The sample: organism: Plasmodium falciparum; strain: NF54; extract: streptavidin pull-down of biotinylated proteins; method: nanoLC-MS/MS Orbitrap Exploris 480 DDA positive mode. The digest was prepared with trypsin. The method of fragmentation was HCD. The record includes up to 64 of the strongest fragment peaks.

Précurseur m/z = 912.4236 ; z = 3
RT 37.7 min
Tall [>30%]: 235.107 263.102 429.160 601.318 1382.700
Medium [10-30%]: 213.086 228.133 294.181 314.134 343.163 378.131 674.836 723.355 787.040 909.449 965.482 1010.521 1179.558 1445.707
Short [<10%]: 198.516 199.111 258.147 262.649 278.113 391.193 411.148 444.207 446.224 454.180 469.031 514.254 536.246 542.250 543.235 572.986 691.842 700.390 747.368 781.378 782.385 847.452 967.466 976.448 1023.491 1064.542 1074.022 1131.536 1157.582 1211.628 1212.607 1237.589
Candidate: DFDPDTDILEEPHFVDSQNNIFK (90%)
Mods: none | Elemental formula: C122H175N29O43 | Theoretical neutral mass: 2734.2399 Da | Precursor mass error: +3.3 ppm | Explained intensity: 47% | Bonds covered: 8 of 22 | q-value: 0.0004 | Order taken from the database: D1-F2, P4-E11, D16-I21, F22-K23
Fragment ions: a2 (235.11), int(DPDT) (429.16), b2 (263.10), y12 (1445.71), y20++ (1179.56), y8 (965.48), y2 (294.18), b3 (378.13), int(PDT) (314.13), y11++ (674.84), y12++ (723.36), int(PDTDI) (542.25), y9 (1064.54), y10 (1211.63)